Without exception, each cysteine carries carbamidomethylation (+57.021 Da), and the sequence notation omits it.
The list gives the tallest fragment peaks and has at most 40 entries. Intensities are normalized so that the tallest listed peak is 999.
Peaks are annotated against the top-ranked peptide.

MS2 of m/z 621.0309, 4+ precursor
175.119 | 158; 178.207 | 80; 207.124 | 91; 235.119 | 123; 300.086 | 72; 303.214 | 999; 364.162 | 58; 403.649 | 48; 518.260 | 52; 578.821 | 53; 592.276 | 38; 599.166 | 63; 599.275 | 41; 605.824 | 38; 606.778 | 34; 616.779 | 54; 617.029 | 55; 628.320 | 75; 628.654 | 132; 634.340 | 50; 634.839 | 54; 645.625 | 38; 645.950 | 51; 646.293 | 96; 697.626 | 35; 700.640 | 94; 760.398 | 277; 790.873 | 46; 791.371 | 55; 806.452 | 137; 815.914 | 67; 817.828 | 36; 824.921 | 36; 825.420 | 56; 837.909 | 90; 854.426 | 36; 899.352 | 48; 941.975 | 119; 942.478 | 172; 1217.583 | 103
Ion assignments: y1 at 175.119, int. HP-CO at 207.124, int. HP at 235.119, b4^2 at 300.086, y2 at 303.214, int. PHE at 364.162, y10^2 at 578.821, b4 at 599.166, p-NH3^4 at 616.779, p-NH3^4+i at 617.029, y16^3 at 628.320, y16^3+i at 628.654, y11-H2O^2 at 634.340, y11-H2O^2+i at 634.839, y13^2 at 760.398, y7 at 806.452, y14-H2O^2 at 815.914, y14^2 at 824.921, y14^2+i at 825.420, y16^2 at 941.975, y16^2+i at 942.478
What it could be: {"DHRHPHEPHEHGRPPPPDKR with an iron(III) ion in place of three protons (+52.911 Da); the site is not settled": "toss-up, 40%"}
Precursor neutral mass: 2480.094 Da

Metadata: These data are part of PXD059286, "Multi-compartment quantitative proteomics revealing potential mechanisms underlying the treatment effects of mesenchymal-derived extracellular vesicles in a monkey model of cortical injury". This sample is of Macaca mulatta origin. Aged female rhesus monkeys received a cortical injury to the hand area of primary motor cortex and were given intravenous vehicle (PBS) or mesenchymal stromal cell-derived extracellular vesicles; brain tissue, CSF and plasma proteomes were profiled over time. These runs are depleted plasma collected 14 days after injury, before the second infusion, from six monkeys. High Select depletion of abundant plasma proteins, detergent-cocktail extraction, precipitation and on-pellet trypsin digestion (SEPOD); nano-LC on 65 cm CSH C18 column, 180 min gradient, Orbitrap Fusion Lumos DDA, 240k MS1, HCD MS2 in Orbitrap. The sample: material: depleted plasma; health: cortical injury of primary motor cortex; time: 14 days after injury (before second infusion). The peptides result from digestion with trypsin. Spectra from Orbitrap Fusion Lumos, fragmentation method HCD.